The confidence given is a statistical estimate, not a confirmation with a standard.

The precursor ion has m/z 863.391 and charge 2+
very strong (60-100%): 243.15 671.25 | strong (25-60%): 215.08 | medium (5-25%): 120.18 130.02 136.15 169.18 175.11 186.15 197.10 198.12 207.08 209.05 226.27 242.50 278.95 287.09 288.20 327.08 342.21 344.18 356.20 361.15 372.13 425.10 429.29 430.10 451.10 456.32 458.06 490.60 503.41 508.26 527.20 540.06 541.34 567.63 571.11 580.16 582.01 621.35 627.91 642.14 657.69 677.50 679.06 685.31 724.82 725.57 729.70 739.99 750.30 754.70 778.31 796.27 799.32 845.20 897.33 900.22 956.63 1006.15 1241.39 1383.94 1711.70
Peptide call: IELEPEDNDYFWR
P(correct): 99%
Elemental formula: C79H108N18O26
Calculated monoisotopic mass: 1724.7682 Da
Matched intensity: 45%
Backbone bonds with an ion: 8 of 12
Order not shown by the fragments: I1-E2, P5-D7, N8-D9
Fragment annotation: 120.18 = immonium F | 136.15 = immonium Y | 175.11 = y1 | 215.08 = a2 | 243.15 = b2 | 344.18 = y2-NH3 | 356.20 = b3 | 361.15 = y2 | 451.10 = y6²⁺ | 508.26 = y3 | 621.35 = y9²⁺ | 671.25 = y4 | 900.22 = y6 | 1241.39 = y9

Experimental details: Protease for the digest: trypsin. Spectra from Orbitrap Fusion Lumos. Expect fragment mass errors of up to 0.5 m/z.